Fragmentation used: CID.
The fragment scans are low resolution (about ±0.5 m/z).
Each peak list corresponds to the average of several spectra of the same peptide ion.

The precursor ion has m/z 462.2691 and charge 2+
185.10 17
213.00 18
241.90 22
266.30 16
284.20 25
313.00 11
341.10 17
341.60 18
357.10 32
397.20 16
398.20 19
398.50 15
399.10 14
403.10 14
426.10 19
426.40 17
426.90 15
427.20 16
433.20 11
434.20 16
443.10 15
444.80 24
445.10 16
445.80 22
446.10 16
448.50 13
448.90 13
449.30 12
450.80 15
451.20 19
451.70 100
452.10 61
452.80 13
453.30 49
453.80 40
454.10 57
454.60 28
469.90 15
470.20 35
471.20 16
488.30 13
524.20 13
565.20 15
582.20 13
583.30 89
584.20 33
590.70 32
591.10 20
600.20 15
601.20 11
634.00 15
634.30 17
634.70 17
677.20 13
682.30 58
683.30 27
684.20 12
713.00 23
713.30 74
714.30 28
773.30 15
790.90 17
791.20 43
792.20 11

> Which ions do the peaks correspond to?
583.30 y(5), 682.30 y(6), 470.20 y(4), 584.20 y(5) M+1, 683.30 y(6) M+1, 284.20 y(2), 341.10 b(4)

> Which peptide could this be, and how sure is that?
AGIVLADHK, probability 99%

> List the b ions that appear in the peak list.
b4.

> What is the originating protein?
Chemotaxis protein methyltransferase (cheR, P07364), residues 38 to 46.

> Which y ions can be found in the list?
y2, y4, y5 and y6.